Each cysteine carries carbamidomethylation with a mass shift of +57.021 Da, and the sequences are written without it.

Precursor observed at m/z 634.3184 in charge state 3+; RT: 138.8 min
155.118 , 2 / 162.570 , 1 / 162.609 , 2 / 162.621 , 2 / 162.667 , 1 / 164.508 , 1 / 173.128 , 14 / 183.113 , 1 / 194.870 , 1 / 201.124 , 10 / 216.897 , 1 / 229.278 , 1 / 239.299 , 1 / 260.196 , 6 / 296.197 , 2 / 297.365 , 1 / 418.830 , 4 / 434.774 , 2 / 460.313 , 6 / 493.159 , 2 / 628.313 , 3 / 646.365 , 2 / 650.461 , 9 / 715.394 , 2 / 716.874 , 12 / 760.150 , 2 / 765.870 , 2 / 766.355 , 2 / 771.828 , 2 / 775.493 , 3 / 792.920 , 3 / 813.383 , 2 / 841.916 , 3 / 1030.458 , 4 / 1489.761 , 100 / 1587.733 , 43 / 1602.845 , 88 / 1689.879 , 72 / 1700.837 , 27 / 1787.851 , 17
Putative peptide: LSLGGERLDFS(+79.97)ADSLLK
Posterior probability: 98%
Next best: none found
Mods: phosphorylation on S11; Calculated monoisotopic mass: 1899.9343 Da; Precursor error: -0.5 ppm; Matched intensity: 90%; Bond coverage: 8 of 16; Source protein: Glial fibrillary acidic protein (LOC113047237, A0A6P6JXJ1); Protein positions: 55-71; Observed mass: 1899.933 Da
Marked peaks: y14-H3PO4+ 1489.761, y15-H3PO4+ 1602.845, y16-H3PO4+ 1689.879, y14+ 1587.733, y15+ 1700.837, y16+ 1787.851, a2+ 173.128, y13-H3PO4++ 716.874, b2+ 201.124, y4+ 460.313, y2+ 260.196, precursor-H2O+++ 628.313, y15-H2O++ 841.916, y7+ 813.383, y13++ 765.870, y7-H3PO4+ 715.394, b3-H2O+ 296.197, y6+ 646.365, b2-H2O+ 183.113

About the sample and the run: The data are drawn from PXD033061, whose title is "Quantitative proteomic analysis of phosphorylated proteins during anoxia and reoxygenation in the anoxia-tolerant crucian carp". Taxon: Carassius carassius. Recorded for this sample: material: brain; extract: phosphopeptides (TiO2 enrichment). The digest was prepared with trypsin. Spectra were acquired on Q Exactive.